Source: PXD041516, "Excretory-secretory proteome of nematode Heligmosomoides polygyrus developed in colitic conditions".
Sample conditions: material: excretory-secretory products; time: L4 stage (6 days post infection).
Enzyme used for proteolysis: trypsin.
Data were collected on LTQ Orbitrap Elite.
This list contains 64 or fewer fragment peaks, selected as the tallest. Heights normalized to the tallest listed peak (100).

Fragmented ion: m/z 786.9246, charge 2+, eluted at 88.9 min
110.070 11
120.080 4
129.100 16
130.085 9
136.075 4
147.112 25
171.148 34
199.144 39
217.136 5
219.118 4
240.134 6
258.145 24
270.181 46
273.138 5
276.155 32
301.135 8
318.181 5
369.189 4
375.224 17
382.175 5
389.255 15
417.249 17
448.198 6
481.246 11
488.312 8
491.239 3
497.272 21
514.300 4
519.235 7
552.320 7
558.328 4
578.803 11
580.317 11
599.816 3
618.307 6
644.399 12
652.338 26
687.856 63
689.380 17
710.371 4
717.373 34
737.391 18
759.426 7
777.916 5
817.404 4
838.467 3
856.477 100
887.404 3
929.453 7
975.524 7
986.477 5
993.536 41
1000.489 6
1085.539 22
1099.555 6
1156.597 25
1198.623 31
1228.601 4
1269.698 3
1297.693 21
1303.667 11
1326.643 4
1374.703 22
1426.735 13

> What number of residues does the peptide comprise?
It has 14 residues.

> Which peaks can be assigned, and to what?
y1 at 147.112, y2 at 276.155, y3 at 375.224, y4 at 488.312, y6 at 644.399, y7 at 759.426, y8 at 856.477, y9 at 993.536, y9^2+ at 497.272, y10 at 1156.597, y10^2+ at 578.803, y11 at 1303.667, y11^2+ at 652.338, y12 at 1374.703, y12^2+ at 687.856, y13^2+ at 737.391, b2 at 199.144, b3 at 270.181, b4 at 417.249, b5 at 580.317, b6 at 717.373, b8 at 929.453, b9 at 986.477, b10 at 1085.539, b11 at 1198.623, b11^2+ at 599.816, b12 at 1297.693, b13 at 1426.735, y1-NH3 at 130.085, y2-H2O at 258.145, y8-H2O at 838.467, y9-H2O at 975.524, a2 at 171.148, a4 at 389.255, a5 at 552.320, a6 at 689.380, a12 at 1269.698, parent-H2O^2+ at 777.916, VAF internal at 318.181, AFY internal at 382.175, FYH internal at 448.198, VAFY internal at 481.246, AFYH internal at 519.235, immonium H at 110.070, immonium F at 120.080, immonium Y at 136.075

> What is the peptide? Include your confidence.
* VVAFYHPDGVLVEK (very strong)

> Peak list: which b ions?
b2, b3, b4, b5, b6, b8, b9, b10, b11, b12 and b13.

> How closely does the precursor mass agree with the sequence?
By calculation the m/z is 786.9247, which means an error of -0.1 ppm.

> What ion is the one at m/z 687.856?
The ion y12^2+ gives the peak at m/z 687.856; it corresponds to the last 12 residues (AFYHPDGVLVEK), charge 2+.